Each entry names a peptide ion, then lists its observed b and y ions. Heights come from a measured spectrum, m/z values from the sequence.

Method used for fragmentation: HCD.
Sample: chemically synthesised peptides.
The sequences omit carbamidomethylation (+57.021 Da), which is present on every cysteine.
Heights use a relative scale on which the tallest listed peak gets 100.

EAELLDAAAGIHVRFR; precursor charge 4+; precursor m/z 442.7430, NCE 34
175.119  17 <y1>; 201.087  9 <b2>; 319.191  3 <y8^3>;
322.187  5 <y2>; 330.130  14 <b3>; 342.870  3 <y9^3>;
357.712  13 <y5^2>; 414.254  6 <y6^2>; 442.764  71 <y7^2>;
478.288  100 <y3>; 513.801  56 <y9^2>; 549.320  47 <y10^2>;
556.298  3 <b5>; 577.357  4 <y4>; 606.833  48 <y11^2>;
663.375  8 <y12^2>; 671.325  4 <b6>; 714.416  3 <y5>

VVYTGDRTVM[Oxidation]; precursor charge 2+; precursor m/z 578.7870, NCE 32
166.053  15 <y1>; 199.144  44 <b2>; 265.122  11 <y2>;
362.207  3 <b3>; 398.187  2 <y7^2>; 463.255  1 <b4>;
479.719  3 <y8^2>; 522.270  8 <y4>; 637.297  6 <y5>;
694.319  53 <y6>; 795.367  63 <y7>; 892.452  3 <b8>;
958.430  100 <y8>; 991.521  3 <b9>; 1057.498  6 <y9>

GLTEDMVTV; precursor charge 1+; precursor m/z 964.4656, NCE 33
171.113  75 <b2>; 219.134  69 <y2>; 272.160  100 <b3>;
516.230  80 <b5>; 647.271  57 <b6>

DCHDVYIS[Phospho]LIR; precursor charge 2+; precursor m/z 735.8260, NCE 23
175.119  23 <y1>; 401.287  18 <y3>; 413.124  17 <b3>;
528.151  24 <b4>; 568.285  21 <y4>; 598.297  83 <y9^2>;
627.219  57 <b5>; 678.312  100 <y10^2>; 681.370  14 <y5>;
844.433  37 <y6>; 903.367  15 <b7>; 943.501  21 <y7>;
1058.528  25 <y8>; 1296.533  19 <b10>

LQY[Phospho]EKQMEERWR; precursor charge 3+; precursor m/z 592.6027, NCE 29
175.119  5 <y1>; 242.150  16 <b2>; 259.153  2 <y3^2>;
323.675  6 <y4^2>; 361.198  1 <y2>; 453.716  1 <y6^2>;
485.180  4 <b3>; 517.745  6 <y7^2>; 581.793  10 <y8^2>;
646.314  14 <y9^2>; 708.305  1 <b10^2>; 767.829  100 <y10^2>;
831.858  18 <y11^2>

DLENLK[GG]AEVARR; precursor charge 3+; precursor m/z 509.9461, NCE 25
229.118  15 <b2>; 351.206  3 <y6^2>; 358.161  3 <b3>;
472.204  1 <b4>; 472.275  12 <y7^2>; 528.817  9 <y8^2>;
585.288  1 <b5>; 585.839  39 <y9^2>; 650.360  100 <y10^2>;
706.902  1 <y11^2>

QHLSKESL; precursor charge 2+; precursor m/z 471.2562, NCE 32
110.071  26 <imm H>; 132.102  59 <y1>; 219.134  100 <y2>;
266.125  29 <b2>; 348.177  6 <y3>; 379.209  18 <b3>;
405.709  50 <b7^2>; 407.227  56 <y7^2>; 466.241  12 <b4>;
476.271  41 <y4>; 563.304  97 <y5>; 676.388  76 <y6>;
810.410  12 <b7>; 813.446  9 <y7>

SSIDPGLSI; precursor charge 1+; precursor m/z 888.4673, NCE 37
132.102  8 <y1>; 175.071  46 <b2>; 219.134  75 <y2>;
288.155  9 <b3>; 332.218  8 <y3>; 389.239  4 <y4>;
403.182  27 <b4>; 486.292  100 <y5>; 500.235  3 <b5>;
557.257  15 <b6>; 670.341  10 <b7>

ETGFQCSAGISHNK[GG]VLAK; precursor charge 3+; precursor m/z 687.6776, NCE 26
147.113  5 <y1>; 218.150  6 <y2>; 231.098  8 <b2>;
288.119  5 <b3>; 331.234  6 <y3>; 430.302  2 <y4>;
435.187  2 <b4>; 462.275  3 <y7^2>; 505.791  7 <y8^2>;
562.333  3 <y9^2>; 590.844  16 <y10^2>; 626.362  11 <y11^2>;
669.878  46 <y12^2>; 749.893  100 <y13^2>; 813.923  51 <y14^2>;
816.365  3 <b14^2>; 887.457  11 <y15^2>; 915.968  53 <y16^2>;
923.542  4 <y7>; 966.491  3 <y17^2>; 1010.574  10 <y8>;
1180.680  2 <y10>

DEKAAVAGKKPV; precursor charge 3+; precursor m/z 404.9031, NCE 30
118.086  7 <y1>; 215.139  46 <y2>; 245.077  12 <b2>;
264.679  18 <y5^2>; 300.197  48 <y6^2>; 307.661  3 <b6^2>;
343.234  23 <y3>; 349.732  6 <y7^2>; 373.172  9 <b3>;
385.250  40 <y8^2>; 420.769  20 <y9^2>; 444.209  19 <b4>;
471.329  6 <y4>; 484.816  30 <y10^2>; 499.785  10 <b10^2>;
515.246  100 <b5>; 528.350  36 <y5>; 549.338  8 <y11^2>;
599.388  48 <y6>; 614.314  36 <b6>; 698.456  3 <y7>;
769.493  5 <y8>

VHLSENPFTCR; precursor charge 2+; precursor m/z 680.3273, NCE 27
237.135  19 <b2>; 350.219  10 <b3>; 437.251  2 <b4>;
566.293  2 <b5>; 630.793  15 <y10^2>; 680.336  100 <b6>;
794.361  3 <y6>; 923.404  3 <y7>; 1010.436  13 <y8>;
1123.520  24 <y9>

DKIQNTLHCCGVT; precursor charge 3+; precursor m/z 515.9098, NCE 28
110.071  3 <imm H>; 120.066  100 <y1>; 219.134  3 <y2>;
244.129  9 <b2>; 350.685  3 <b6^2>; 357.213  7 <b3>;
475.756  2 <b8^2>; 485.272  3 <b4>; 555.772  6 <b9^2>;
635.787  11 <b10^2>; 664.298  89 <b11^2>; 713.832  39 <b12^2>;
813.446  2 <b7>; 950.505  4 <b8>; 1110.536  1 <b9>

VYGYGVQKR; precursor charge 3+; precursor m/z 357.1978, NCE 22
175.119  3 <y1>; 263.139  4 <b2>; 294.185  8 <y5^2>;
303.214  2 <y2>; 375.716  13 <y6^2>; 404.227  96 <y7^2>;
431.272  7 <y3>; 485.759  100 <y8^2>; 530.341  3 <y4>;
587.362  18 <y5>; 750.426  3 <y6>; 807.447  4 <y7>